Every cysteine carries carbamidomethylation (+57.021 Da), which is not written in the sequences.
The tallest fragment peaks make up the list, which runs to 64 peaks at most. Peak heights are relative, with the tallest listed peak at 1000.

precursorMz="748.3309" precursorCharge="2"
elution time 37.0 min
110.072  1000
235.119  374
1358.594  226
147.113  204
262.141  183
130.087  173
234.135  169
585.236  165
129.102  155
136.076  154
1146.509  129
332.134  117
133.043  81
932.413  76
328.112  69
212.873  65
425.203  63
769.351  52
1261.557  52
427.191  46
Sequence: HPDDVYALCYDK
Chance of being right: 0.99
Other possibilities: n/a
Molecular formula: C66H94N16O22S
Theoretical neutral mass: 1494.6449 Da
Mass error: +1.5 ppm
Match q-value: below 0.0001
Fragment ions: 110.072 is imm H, 129.102 is y1-18, 130.087 is y1-17, 133.043 is imm C(cam), 136.076 is imm Y, 147.113 is y1, 235.119 is b2, 262.141 is y2, 328.112 is internal PDD, 332.134 is b3-18, 425.203 is y3, 585.236 is y4, 769.351 is y6, 932.413 is y7, 1146.509 is y9, 1261.557 is y10, 1358.594 is y11

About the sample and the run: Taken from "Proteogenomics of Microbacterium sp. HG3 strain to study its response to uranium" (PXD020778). The material is from Microbacterium sp. The sample: strain: HG3. Peptides were produced with trypsin as the protease. Tandem mass spectra were obtained on Q Exactive HF.